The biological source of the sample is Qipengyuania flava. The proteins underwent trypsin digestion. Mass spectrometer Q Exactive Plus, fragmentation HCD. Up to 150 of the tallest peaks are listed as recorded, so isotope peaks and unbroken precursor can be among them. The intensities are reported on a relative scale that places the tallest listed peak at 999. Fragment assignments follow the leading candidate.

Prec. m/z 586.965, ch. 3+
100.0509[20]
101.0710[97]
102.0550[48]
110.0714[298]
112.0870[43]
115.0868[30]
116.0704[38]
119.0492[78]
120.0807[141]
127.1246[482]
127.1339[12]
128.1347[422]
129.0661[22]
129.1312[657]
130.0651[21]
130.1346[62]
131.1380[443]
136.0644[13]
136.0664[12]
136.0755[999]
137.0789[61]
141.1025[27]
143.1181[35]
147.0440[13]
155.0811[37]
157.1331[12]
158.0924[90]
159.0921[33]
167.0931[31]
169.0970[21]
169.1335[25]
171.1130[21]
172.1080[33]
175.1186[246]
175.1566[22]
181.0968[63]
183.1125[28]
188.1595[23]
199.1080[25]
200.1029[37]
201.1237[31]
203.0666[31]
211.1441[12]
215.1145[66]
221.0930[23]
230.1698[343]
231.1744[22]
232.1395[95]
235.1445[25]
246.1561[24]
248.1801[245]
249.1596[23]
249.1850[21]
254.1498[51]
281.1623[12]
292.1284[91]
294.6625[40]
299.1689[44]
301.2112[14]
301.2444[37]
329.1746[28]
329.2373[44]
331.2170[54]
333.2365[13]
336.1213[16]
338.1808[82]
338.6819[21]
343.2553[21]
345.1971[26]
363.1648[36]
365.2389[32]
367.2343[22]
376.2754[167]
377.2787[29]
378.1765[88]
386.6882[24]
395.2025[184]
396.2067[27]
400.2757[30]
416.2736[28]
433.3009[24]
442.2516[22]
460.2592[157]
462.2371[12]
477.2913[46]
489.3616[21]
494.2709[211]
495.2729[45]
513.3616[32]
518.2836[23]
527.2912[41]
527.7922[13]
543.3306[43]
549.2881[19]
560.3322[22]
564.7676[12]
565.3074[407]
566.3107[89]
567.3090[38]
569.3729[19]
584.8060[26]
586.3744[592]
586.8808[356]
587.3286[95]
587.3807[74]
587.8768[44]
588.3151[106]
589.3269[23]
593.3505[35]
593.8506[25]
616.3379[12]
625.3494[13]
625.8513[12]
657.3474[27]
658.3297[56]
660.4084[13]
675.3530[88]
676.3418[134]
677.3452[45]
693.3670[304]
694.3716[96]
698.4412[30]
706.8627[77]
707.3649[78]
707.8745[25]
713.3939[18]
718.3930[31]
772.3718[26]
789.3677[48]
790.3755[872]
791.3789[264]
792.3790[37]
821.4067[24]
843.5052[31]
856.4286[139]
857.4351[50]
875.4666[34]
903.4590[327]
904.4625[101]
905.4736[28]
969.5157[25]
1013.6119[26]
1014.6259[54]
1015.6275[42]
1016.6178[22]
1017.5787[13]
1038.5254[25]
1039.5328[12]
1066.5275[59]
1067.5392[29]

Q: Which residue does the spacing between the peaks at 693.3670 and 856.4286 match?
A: Delta = 163.0616; match: tyrosine (Y) (residue mass 163.0633).

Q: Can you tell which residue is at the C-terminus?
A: Arginine, written R.

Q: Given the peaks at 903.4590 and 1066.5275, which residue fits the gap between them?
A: The spacing comes out at 163.0685. That corresponds to tyrosine (Y), residue mass 163.0633.

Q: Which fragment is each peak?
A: {"101.0710": "imm(Q)", "102.0550": "imm(E)", "112.0870": "imm(R-NH3)", "127.1246": "tag reporter", "127.1339": "tag reporter", "128.1347": "tag reporter", "129.1312": "tag reporter", "130.1346": "tag reporter", "131.1380": "tag reporter", "136.0755": "imm(Y)", "137.0789": "imm(Y) iso1", "143.1181": "int(AV-CO)", "158.0924": "y1-NH3", "171.1130": "int(AV)", "172.1080": "int(QA-CO)", "175.1186": "y1", "200.1029": "int(QA)", "203.0666": "int(SD)", "215.1145": "y2-NH3", "221.0930": "int(YG)", "230.1698": "cleaved tag", "231.1744": "cleaved tag iso1", "232.1395": "y2", "292.1284": "int(YQ)", "299.1689": "int(QAV)", "331.2170": "b1", "363.1648": "int(YQA)", "378.1765": "y3-NH3", "395.2025": "y3", "396.2067": "y3 iso1", "442.2516": "b2-H2O", "460.2592": "b2", "462.2371": "int(YQAV)", "494.2709": "y4", "495.2729": "y4 iso1", "565.3074": "y5", "566.3107": "y5 iso1", "567.3090": "y5 iso2", "675.3530": "b4", "676.3418": "y6-NH3", "677.3452": "y6-NH3 iso1", "693.3670": "y6", "694.3716": "y6 iso1", "772.3718": "b5-H2O", "790.3755": "b5", "791.3789": "b5 iso1", "792.3790": "b5 iso2", "856.4286": "y7", "857.4351": "y7 iso1", "875.4666": "a6", "903.4590": "b6", "904.4625": "b6 iso1", "905.4736": "b6 iso2", "969.5157": "y8", "1038.5254": "a7", "1039.5328": "a7 iso1", "1066.5275": "b7", "1067.5392": "b7 iso1"}

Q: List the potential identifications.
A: [TMT6plex]-TEQSDLYQAVYGR (0.99)

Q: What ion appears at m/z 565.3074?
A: Ion y5 is the peak at m/z 565.3074: the last 5 residues (AVYGR), charge 1+.